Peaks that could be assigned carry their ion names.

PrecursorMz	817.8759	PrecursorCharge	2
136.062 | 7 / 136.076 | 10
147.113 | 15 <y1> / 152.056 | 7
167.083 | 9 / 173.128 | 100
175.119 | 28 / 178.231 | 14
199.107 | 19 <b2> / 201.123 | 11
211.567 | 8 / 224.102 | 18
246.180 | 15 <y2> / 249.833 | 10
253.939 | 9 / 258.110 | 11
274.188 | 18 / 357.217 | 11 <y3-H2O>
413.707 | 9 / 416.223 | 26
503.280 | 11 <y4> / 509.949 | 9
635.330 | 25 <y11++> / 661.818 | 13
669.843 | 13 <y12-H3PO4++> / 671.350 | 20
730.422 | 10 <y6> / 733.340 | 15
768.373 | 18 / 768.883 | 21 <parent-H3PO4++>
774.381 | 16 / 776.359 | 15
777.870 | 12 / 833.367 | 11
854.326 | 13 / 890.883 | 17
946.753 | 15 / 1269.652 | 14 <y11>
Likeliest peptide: TPS[Phospho]PGEQQQVQEVK
Match probability: 0.90
Runners-up: none
Molecular formula: C65H108N19O28P
Theoretical neutral mass: 1633.7349 Da
Error: +1.4 ppm
Share of listed intensity explained: 25%
Species: Mus musculus
Residues whose order the peaks leave open: T1-P2, P4-Q8, Q9-V10, Q11-E12

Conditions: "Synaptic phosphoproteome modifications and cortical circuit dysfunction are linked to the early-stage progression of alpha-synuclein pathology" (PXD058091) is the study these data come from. The sample derives from Mus musculus. The sample: strain: C57; material: sensorimotor cortex homogenate; treatment: monomeric alpha-synuclein (control); time: 3 months post-injection; extract: phosphopeptide enrichment (PolyMAC). Cleaved with trypsin. Setup: Orbitrap Fusion Lumos, HCD.